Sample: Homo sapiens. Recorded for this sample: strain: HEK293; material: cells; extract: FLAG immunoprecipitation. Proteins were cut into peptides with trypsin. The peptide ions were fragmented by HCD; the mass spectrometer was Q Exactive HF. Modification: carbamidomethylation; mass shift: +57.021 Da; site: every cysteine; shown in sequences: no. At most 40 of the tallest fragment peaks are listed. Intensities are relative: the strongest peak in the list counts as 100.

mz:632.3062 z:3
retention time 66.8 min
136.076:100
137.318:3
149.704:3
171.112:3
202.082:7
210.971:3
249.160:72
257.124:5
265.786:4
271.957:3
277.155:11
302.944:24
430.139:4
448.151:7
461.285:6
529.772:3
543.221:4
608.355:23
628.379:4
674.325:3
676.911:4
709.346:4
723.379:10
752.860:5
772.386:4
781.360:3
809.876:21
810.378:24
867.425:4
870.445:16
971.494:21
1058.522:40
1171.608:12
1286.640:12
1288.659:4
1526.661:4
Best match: YLGGSMDLSTFDFRTGK
Confidence in the match: near certain
Modified residues: none
Matched intensity: 82%
From protein: Methyl-CpG-binding domain protein 3 (MBD3, O95983)
Location: 52-68
Order not fixed by the main ion series: Y1-L2, R14-K17
Fragment matches: 136.076 [immonium Y]; 171.112 [LG internal]; 202.082 [GGS internal]; 249.160 [a2]; 277.155 [b2]; 461.285 [y4]; 529.772 [y9++]; 608.355 [y5]; 709.346 [y12++]; 723.379 [y6]; 752.860 [y13++]; 781.360 [y14++]; 809.876 [y15++]; 810.378 [y15++ iso1]; 870.445 [y7]; 971.494 [y8]; 1058.522 [y9]; 1171.608 [y10]; 1286.640 [y11]